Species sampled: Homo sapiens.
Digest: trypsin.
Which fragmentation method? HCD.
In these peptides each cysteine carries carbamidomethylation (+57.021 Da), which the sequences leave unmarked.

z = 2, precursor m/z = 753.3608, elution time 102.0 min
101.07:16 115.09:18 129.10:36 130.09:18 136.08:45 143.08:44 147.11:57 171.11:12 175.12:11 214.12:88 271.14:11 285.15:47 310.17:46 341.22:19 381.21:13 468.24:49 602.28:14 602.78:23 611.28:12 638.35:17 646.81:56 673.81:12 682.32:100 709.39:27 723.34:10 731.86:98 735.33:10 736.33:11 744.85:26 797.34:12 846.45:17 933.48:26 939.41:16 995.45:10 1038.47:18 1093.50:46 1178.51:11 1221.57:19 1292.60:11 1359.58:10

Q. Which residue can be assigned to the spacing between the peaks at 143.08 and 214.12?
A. Gap: 71.04 | Match: alanine (A) | Residue mass: 71.04

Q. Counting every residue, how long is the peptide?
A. The peptide is 14 residues long.

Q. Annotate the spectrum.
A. 147.11: y1, 310.17: y2, 381.21: y3, 468.24: y4, 638.35: y6, 709.39: y7, 846.45: y8, 933.48: y9, 1093.50: y10, 1221.57: y11, 611.28: y11++, 1292.60: y12, 646.81: y12++, 682.32: y13++, 143.08: b1, 214.12: b2, 285.15: b3, 797.34: b7, 939.41: b9, 1038.47: b10, 129.10: y1-H2O, 130.09: y1-NH3, 602.28: y11-H2O++, 602.78: y11-NH3++, 673.81: y13-NH3++, 115.09: a1, 744.85: precursor-NH3++, 171.11: internal-AV, 271.14: internal-AAQ, 101.07: imm Q, 136.08: imm Y

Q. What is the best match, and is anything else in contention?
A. [Carbamyl]-VAAQCSHAAVSAYK
Estimated confidence: confident